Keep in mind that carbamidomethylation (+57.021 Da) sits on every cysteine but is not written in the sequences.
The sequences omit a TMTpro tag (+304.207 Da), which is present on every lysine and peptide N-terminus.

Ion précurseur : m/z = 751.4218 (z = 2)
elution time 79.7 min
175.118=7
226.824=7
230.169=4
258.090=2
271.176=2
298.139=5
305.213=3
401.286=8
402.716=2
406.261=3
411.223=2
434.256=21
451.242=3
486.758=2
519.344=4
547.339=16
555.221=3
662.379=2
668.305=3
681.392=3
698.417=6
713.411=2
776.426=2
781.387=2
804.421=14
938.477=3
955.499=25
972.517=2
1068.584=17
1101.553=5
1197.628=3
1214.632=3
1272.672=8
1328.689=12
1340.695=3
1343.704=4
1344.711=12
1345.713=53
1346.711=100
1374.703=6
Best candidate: Q[Deamidated]LPCPAELLR (confident)
Share of listed intensity explained: 41%
Bonds covered: 7 of 9
Peak identities: 175.118 (y1), 401.286 (y3), 698.417 (y6), 955.499 (y8), 1068.584 (y9), 434.256 (b1), 547.339 (b2), 804.421 (b4), 972.517 (b6), 1101.553 (b7), 1214.632 (b8), 271.176 (y2-NH3), 681.392 (y6-NH3), 938.477 (y8-NH3), 406.261 (a1), 519.344 (a2), 776.426 (a4), 298.139 (int. PAE), 411.223 (int. PAEL), 555.221 (int. PCPAE), 668.305 (int. PCPAEL), 305.213 (cleaved tag)

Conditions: The peptides result from digestion with trypsin. Instrument for these spectra: Orbitrap Fusion Lumos.